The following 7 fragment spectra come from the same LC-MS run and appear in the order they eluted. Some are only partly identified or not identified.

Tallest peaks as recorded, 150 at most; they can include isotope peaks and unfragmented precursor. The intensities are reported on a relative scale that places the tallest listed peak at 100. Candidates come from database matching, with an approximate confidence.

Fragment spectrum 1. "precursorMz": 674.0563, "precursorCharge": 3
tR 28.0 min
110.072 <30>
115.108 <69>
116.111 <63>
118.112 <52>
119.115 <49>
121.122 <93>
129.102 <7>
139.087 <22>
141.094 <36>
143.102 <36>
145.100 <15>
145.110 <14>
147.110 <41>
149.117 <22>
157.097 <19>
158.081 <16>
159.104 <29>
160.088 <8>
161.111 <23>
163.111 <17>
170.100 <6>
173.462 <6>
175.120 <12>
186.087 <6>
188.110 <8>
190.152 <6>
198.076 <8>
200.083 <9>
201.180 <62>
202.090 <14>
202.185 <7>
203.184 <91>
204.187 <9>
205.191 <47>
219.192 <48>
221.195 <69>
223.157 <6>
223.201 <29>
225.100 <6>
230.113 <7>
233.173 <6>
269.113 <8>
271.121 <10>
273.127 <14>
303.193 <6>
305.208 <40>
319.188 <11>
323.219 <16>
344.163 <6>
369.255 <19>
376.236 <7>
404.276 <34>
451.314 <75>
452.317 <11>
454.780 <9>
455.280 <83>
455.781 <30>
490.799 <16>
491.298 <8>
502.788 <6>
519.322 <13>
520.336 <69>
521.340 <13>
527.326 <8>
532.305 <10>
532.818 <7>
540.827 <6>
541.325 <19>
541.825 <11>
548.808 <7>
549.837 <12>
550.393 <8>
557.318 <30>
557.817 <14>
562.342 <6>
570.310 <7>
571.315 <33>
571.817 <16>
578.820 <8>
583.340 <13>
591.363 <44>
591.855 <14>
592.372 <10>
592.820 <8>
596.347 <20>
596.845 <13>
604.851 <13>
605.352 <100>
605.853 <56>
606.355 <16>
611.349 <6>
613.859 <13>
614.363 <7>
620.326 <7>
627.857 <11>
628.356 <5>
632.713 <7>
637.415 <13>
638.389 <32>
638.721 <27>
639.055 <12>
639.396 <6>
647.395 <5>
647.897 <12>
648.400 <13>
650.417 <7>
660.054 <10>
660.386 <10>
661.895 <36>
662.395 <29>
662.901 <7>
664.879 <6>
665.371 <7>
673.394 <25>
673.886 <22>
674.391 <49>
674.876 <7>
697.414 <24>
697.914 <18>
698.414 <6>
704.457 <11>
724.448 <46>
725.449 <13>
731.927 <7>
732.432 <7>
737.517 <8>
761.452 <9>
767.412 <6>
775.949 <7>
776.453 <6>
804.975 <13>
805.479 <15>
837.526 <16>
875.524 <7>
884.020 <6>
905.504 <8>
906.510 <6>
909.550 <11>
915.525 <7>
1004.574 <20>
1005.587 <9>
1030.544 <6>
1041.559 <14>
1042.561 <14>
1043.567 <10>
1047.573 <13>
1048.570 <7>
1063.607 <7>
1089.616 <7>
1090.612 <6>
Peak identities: -
Match: unidentified

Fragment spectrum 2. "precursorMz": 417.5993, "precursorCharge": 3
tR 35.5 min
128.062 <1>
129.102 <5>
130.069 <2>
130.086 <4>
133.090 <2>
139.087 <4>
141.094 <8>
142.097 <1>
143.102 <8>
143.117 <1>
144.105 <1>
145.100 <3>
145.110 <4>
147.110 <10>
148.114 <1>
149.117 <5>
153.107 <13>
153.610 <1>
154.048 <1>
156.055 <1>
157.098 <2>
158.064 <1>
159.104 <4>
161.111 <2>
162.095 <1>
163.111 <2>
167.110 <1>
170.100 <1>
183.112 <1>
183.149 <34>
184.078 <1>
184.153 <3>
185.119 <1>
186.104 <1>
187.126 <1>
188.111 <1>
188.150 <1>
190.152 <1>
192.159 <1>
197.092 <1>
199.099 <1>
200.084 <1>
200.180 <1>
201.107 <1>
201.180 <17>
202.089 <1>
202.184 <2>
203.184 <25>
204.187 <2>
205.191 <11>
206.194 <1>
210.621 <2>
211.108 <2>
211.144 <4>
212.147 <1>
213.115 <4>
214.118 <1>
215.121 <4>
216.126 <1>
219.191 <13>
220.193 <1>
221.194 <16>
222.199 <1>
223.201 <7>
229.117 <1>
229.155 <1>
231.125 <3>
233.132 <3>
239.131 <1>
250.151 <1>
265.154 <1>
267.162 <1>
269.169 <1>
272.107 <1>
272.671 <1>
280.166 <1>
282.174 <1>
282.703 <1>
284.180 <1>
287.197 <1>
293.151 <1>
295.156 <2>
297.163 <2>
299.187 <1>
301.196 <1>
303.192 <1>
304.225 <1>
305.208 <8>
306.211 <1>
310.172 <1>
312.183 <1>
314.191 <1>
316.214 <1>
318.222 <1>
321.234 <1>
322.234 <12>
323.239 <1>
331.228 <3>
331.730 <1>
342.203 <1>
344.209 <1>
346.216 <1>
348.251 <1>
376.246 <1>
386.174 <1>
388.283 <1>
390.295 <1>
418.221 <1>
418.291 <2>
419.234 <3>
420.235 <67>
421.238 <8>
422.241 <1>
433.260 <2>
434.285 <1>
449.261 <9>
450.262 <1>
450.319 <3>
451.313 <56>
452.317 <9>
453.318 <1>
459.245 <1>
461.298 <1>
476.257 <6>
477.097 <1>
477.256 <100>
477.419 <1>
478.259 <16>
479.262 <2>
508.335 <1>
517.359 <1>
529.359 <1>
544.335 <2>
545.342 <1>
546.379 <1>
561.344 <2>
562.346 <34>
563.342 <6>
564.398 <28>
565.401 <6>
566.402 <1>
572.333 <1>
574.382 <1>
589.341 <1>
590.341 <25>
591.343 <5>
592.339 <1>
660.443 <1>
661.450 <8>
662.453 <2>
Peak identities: -
Match: unidentified

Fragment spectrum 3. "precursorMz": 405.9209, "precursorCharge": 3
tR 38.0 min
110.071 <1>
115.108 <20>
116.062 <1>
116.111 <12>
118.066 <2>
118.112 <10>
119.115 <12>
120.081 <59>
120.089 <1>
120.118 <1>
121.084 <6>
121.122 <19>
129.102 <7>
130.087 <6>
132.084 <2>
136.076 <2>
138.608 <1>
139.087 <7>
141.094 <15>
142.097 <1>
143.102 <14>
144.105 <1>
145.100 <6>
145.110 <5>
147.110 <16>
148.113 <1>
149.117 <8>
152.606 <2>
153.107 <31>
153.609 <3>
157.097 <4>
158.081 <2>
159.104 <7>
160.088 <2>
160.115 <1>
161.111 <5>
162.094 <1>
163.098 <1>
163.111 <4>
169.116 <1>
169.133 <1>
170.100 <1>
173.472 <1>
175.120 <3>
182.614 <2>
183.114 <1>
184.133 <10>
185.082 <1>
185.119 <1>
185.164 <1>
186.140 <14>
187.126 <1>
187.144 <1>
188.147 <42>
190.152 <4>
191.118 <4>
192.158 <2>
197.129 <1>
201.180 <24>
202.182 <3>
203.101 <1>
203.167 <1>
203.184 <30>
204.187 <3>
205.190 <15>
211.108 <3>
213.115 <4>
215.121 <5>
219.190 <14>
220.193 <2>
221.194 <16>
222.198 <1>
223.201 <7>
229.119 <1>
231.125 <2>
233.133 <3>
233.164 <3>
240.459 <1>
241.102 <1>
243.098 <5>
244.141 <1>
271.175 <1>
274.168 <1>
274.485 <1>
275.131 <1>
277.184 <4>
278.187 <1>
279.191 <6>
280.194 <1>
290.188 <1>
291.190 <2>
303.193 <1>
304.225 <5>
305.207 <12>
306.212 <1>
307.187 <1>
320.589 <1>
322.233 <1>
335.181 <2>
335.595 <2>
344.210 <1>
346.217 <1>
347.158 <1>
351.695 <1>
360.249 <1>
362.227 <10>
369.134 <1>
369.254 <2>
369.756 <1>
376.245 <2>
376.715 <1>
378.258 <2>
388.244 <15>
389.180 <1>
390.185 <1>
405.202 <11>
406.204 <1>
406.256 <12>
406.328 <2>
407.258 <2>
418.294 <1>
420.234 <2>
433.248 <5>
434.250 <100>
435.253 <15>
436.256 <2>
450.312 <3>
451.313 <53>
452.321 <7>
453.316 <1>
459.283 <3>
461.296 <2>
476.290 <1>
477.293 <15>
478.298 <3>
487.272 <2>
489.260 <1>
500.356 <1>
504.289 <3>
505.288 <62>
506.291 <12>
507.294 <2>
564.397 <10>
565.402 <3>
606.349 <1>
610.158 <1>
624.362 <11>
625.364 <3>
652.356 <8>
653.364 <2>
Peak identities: -
Match: no reliable match

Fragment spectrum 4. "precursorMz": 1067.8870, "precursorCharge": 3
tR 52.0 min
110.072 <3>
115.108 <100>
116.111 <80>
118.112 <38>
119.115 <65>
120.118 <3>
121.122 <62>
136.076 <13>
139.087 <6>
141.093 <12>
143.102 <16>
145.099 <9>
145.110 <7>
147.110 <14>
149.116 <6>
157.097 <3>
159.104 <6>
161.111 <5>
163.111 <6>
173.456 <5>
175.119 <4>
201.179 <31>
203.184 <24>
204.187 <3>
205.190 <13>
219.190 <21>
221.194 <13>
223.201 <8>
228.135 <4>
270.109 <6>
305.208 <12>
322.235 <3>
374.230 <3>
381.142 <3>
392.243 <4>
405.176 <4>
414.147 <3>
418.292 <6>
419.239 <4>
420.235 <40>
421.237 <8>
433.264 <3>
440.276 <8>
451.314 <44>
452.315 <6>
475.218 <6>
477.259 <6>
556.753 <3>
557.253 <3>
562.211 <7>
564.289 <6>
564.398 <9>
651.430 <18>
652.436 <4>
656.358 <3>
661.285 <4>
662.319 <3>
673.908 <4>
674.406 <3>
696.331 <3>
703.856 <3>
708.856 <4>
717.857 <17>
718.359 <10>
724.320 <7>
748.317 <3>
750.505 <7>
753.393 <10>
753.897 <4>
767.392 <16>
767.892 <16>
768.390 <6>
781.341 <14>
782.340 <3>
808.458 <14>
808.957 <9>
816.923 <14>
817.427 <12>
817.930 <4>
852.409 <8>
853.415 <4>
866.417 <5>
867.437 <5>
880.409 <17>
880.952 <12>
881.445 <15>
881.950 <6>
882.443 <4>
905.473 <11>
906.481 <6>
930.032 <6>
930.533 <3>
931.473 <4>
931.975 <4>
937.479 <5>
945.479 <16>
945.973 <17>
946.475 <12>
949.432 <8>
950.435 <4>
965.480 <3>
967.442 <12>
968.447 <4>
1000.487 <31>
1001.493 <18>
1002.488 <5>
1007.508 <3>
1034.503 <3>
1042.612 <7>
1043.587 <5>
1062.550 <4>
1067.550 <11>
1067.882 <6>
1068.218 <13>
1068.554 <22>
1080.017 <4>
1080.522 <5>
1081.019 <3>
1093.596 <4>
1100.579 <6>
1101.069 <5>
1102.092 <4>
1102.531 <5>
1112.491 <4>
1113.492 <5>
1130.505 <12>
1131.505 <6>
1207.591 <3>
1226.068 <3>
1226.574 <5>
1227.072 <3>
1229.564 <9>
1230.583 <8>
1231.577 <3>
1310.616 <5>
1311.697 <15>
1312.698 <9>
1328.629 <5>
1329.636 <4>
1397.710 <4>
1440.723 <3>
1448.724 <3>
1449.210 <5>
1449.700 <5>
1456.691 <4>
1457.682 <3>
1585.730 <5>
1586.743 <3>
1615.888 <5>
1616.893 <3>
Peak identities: -
Match: unknown

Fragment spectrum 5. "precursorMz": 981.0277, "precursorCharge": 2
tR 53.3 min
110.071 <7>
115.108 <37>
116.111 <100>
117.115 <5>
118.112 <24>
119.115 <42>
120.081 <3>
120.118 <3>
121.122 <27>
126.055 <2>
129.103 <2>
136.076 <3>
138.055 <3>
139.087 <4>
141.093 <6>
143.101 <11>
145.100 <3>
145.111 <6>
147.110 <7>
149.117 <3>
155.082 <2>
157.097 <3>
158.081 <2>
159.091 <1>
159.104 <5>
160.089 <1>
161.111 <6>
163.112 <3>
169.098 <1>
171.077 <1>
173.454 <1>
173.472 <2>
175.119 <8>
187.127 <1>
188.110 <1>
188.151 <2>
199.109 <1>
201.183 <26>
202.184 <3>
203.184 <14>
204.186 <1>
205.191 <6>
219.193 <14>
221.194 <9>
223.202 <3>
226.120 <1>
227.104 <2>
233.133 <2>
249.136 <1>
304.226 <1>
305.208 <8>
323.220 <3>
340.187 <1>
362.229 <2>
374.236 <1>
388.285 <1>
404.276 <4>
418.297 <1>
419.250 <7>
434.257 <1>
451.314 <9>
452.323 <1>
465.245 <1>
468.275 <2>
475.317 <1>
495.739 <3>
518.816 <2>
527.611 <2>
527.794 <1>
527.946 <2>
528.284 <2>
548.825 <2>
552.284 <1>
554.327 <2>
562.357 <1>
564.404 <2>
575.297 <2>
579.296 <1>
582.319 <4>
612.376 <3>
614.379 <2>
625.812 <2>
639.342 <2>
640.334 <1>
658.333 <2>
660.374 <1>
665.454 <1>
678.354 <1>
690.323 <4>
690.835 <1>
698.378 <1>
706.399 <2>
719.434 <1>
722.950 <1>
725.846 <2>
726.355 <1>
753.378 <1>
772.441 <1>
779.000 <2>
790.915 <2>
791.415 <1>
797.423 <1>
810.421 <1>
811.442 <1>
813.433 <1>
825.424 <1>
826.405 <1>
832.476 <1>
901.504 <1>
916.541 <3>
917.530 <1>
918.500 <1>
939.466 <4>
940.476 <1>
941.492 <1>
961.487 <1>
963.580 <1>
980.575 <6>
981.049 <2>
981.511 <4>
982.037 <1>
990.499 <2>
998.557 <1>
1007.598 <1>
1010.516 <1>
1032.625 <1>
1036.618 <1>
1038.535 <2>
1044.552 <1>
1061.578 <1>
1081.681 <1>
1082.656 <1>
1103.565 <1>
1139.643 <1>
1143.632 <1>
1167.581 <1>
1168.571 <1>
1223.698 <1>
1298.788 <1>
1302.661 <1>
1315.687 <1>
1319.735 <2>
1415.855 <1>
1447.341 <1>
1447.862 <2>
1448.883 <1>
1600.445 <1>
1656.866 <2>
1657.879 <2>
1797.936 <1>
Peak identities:
* 115.108 = reporter ion
* 116.111 = reporter ion
* 117.115 = reporter ion
* 118.112 = reporter ion
* 119.115 = reporter ion
* 120.118 = reporter ion
* 121.122 = reporter ion
* 136.076 = imm Y
* 159.091 = imm W
* 419.250 = b1
* 451.314 = y1
* 554.327 = a2
* 564.404 = y2
* 582.319 = b2
* 639.342 = b3
* 665.454 = y3
* 797.423 = a4
* 825.424 = b4
* 939.466 = b5
* 940.476 = b5+i
* 1038.535 = b6
* 1167.581 = b7
Match: (itraq8)-NYGWNVEETIK(itraq8) (prob. 0.90)
Monoisotopic mass: 1960.0516 Da; Mass error: -5.5 ppm

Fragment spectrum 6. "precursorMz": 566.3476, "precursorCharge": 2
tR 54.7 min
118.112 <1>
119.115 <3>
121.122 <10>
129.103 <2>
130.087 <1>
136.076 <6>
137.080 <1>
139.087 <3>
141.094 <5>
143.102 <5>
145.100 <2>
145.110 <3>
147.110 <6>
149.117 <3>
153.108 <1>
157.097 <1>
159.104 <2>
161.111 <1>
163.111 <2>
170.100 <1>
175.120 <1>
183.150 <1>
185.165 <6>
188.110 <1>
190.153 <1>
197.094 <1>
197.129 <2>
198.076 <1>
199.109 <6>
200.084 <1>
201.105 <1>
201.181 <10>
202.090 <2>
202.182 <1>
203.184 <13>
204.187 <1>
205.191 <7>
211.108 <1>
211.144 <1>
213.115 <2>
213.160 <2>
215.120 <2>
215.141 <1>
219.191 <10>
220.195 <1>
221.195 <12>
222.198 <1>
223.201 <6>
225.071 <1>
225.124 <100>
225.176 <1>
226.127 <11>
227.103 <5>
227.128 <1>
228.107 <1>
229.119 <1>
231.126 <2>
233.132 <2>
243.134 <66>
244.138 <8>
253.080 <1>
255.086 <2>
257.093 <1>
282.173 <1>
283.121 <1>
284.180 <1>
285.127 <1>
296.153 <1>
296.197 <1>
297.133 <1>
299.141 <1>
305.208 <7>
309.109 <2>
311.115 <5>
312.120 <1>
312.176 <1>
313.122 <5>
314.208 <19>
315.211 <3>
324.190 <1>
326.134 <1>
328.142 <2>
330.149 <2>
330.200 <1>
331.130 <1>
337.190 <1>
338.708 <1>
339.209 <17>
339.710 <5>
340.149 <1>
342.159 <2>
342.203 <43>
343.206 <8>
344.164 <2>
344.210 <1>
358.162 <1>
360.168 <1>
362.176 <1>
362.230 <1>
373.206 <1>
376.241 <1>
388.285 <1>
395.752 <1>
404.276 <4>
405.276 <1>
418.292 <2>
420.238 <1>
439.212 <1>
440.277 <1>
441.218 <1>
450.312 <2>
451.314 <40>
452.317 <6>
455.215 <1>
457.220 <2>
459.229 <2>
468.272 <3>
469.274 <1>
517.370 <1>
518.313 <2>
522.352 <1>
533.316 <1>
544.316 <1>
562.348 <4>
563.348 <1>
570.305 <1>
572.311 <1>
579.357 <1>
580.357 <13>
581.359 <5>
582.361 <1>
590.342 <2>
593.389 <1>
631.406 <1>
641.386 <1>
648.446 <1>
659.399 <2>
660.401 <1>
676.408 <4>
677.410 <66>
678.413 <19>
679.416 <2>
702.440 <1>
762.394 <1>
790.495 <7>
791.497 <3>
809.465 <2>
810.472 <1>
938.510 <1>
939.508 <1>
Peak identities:
* 118.112 = reporter ion
* 119.115 = reporter ion
* 121.122 = reporter ion
* 183.150 = IP-CO internal
* 185.165 = LV-CO internal
* 199.109 = PE-CO internal
* 211.144 = IP internal
* 213.160 = LV internal
* 215.141 = a2
* 225.124 = b2-H2O
* 226.127 = b2-H2O+i
* 227.103 = PE internal
* 227.128 = b2-H2O+2i
* 228.107 = PE internal+i
* 243.134 = b2
* 244.138 = b2+i
* 314.208 = a3
* 315.211 = a3+i
* 324.190 = b3-H2O
* 342.203 = b3
* 343.206 = b3+i
* 344.210 = b3+2i
* 395.752 = y4^2
* 451.314 = y1
* 452.317 = y1+i
* 562.348 = y2-H2O
* 563.348 = y2-H2O+i
* 580.357 = y2
* 581.359 = y2+i
* 582.361 = y2+2i
* 659.399 = y3-H2O
* 660.401 = y3-H2O+i
* 677.410 = y3
* 678.413 = y3+i
* 679.416 = y3+2i
* 790.495 = y4
* 791.497 = y4+i
Match: (ac)-SLVIPEK(itraq8) (prob. 0.70)

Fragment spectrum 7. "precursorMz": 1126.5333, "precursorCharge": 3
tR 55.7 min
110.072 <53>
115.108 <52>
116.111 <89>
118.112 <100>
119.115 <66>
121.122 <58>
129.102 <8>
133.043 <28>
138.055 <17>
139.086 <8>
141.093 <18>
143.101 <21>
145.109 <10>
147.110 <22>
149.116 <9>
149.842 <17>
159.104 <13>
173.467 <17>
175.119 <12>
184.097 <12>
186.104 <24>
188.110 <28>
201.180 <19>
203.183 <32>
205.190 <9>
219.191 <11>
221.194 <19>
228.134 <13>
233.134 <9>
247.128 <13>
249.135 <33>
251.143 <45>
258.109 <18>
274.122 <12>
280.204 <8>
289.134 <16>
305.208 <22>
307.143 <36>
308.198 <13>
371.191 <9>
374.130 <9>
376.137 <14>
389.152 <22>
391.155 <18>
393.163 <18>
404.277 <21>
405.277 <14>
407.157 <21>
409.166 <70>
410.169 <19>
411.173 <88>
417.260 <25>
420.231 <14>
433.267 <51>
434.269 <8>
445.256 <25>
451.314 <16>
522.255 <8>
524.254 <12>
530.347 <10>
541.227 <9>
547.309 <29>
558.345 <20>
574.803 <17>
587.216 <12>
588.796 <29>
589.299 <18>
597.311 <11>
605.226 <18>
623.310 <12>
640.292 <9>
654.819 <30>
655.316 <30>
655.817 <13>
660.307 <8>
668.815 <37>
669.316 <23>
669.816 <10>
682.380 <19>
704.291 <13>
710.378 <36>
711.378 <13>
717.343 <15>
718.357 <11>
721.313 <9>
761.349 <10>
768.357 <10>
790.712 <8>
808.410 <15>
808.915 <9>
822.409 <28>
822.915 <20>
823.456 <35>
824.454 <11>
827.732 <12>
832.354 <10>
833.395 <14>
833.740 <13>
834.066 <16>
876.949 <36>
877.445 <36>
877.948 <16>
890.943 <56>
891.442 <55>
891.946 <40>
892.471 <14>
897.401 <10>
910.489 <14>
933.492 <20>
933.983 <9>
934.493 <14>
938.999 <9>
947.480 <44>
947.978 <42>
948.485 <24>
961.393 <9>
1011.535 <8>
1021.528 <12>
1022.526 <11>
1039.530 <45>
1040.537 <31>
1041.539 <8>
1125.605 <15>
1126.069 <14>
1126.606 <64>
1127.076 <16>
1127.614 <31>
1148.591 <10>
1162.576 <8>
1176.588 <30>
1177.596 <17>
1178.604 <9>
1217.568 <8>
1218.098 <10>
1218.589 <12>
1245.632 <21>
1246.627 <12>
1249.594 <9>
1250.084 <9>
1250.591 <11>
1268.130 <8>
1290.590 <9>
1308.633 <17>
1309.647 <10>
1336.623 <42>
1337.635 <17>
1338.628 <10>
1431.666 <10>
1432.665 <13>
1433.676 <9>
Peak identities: -
Match: unidentified

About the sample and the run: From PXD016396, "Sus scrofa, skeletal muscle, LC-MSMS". Derived from Sus scrofa domesticus. Proteins were subjected to digestion with trypsin. Instrument: Orbitrap Fusion; fragmentation: HCD.